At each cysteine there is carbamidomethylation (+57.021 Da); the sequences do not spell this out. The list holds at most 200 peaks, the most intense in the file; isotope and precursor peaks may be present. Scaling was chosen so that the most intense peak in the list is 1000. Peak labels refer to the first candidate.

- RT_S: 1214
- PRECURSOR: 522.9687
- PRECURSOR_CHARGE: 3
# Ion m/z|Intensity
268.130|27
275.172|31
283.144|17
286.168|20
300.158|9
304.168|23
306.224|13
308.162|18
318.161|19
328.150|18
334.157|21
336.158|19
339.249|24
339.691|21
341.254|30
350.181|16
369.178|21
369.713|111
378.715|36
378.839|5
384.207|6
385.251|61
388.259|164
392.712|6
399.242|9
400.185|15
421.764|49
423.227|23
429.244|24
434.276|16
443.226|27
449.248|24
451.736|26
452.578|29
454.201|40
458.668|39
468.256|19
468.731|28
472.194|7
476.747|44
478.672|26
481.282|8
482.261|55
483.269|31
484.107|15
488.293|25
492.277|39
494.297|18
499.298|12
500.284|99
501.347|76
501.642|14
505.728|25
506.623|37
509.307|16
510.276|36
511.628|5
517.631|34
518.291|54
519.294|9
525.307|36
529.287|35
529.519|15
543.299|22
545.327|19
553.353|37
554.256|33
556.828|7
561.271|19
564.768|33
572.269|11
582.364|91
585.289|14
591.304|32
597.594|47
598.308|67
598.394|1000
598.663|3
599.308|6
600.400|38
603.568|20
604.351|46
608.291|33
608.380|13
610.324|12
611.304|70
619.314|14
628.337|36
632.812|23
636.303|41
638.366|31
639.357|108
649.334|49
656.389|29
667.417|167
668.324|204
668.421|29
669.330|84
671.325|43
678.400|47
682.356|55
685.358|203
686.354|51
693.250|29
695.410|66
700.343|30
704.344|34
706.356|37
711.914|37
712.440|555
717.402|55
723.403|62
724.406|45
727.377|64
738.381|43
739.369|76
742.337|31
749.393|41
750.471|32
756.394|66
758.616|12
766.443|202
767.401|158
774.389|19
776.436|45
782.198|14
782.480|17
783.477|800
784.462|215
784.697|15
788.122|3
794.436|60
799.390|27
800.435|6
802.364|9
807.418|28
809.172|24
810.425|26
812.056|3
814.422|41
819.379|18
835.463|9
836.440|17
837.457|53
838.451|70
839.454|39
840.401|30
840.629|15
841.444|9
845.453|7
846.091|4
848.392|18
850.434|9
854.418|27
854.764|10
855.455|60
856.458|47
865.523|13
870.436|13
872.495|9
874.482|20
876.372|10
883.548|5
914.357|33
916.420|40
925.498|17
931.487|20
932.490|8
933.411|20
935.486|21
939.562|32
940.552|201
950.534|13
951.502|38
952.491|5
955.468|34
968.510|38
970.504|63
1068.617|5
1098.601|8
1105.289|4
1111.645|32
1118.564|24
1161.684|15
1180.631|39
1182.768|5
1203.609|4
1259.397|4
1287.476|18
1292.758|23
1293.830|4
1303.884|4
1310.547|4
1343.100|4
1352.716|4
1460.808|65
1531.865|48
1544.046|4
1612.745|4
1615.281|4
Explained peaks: 275.172 is y2 +QK; 388.259 is y3 +L; 501.347 is y4 +I; 598.394 is y5 +P; 712.440 is y6 +N; 783.477 is y7 +A; 939.562 is y9 +GV; 1068.617 is y10 +E; 499.298 is b4; 628.337 is b5 +E; 685.358 is b6 +G; 392.712 is b7 2+ +V; 855.455 is b8 +A; 695.410 is y6-NH3; 766.443 is y7-NH3; 865.523 is y8-NH3; 369.178 is b3-NH3; 481.282 is b4-H2O; 482.261 is b4-NH3; 610.324 is b5-H2O; 611.304 is b5-NH3; 668.324 is b6-NH3; 767.401 is b7-NH3; 384.207 is b7-NH3 2+; 837.457 is b8-H2O; 838.451 is b8-NH3; 951.502 is b9-H2O; 952.491 is b9-NH3; 476.747 is b9-NH3 2+; 638.366 is b12-NH3 2+; 283.144 is internal ANP; 300.158 is internal LEG; 483.269 is b4-NH3 isotope; 669.330 is b6-NH3 isotope; 839.454 is b8-NH3 isotope; 856.458 is b8 isotope
Top candidate: QKELEGVANPILQK
Certainty: 99%
Modifications: none
Chemical formula: C69H119N19O22
Matched intensity: 46%
Cleavages seen: 9 of 13
Order not fixed by the main ion series: Q1-L4, Q13-K14

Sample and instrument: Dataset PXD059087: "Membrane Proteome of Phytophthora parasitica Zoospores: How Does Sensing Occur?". Sample species: Phytophthora nicotianae. Experimental condition: material: zoospore flagella membrane fraction; time: zoospore stage; medium: V8 liquid medium, then 2% water agar for 7 days, zoospores released in water; extract: membrane-enriched (Mem-PER), SDS-PAGE gel band in-gel tryptic digest. Digest: trypsin. The instrument used was timsTOF Pro.